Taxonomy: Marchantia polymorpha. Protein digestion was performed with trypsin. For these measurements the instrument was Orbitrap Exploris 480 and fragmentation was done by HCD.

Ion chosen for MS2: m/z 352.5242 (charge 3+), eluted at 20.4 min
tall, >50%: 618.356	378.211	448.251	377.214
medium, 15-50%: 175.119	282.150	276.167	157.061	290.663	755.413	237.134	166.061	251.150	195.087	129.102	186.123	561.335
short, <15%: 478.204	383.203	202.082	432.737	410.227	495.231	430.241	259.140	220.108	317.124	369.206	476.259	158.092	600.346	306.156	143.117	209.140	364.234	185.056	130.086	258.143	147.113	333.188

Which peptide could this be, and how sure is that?
SNVHGIATTR (prob. 0.99)

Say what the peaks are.
y1 (175.12); y2 (276.17); y3 (377.21); y4 (448.25); y5 (561.34); y6 (618.36); y7 (755.41); y7++ (378.21); b2 (202.08); b5 (495.23); y1-NH3 (158.09); y2-NH3 (259.14); y4-H2O (430.24); y6-H2O (600.35); y7-H2O++ (369.21); b2-NH3 (185.06); b5-NH3 (478.20); int HG (195.09); int VH-CO (209.14); int VH (237.13)

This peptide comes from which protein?
Uncharacterized protein (AXG93_3052s1140, A0A176WJ33), residues 81 to 90.

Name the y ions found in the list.
y1, y2, y3, y4, y5, y6 and y7.

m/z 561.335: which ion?
The signal at m/z 561.335 is annotated y5: the last 5 residues (IATTR), charge 1+.

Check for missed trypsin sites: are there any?
Zero.